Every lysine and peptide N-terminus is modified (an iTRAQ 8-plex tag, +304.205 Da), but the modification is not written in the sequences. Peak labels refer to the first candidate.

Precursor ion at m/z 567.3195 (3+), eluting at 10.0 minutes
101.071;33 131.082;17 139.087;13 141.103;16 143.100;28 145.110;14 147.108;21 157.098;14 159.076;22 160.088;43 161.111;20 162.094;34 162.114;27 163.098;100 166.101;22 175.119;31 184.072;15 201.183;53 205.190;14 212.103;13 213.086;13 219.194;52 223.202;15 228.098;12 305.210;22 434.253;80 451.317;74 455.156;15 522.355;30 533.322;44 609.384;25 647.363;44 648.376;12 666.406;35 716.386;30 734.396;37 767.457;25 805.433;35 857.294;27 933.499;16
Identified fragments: 101.071 is immonium Q | 305.210 is intact tag | 434.253 is b_1 | 451.317 is y_1 | 522.355 is y_2 | 533.322 is b_2 | 609.384 is y_3 | 647.363 is b_3 | 666.406 is y_4 | 716.386 is b_4-H2O | 734.396 is b_4 | 767.457 is y_5 | 805.433 is b_5 | 933.499 is b_6
Candidate: EVNSAQTGSAK
Confidence: 0.99
Other possibilities: none
Modifications: only the fixed ones
Share of listed intensity explained: 44%
Bonds covered: 10 of 10
Measured neutral mass: 1698.937 Da
Residues the ladder does not order: none

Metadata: The origin of the sample is Acanthochromis polyacanthus. Recorded for this sample: material: whole brain; time: juvenile, 5 weeks old; extract: protein, tryptic peptides, SCX fractionated; mixed channels: control and elevated CO2 (short-term, long-term, inter-generational) for sensitive and tolerant parental phenotypes. Proteins were cut into peptides with trypsin. The measurements were made on Q Exactive HF.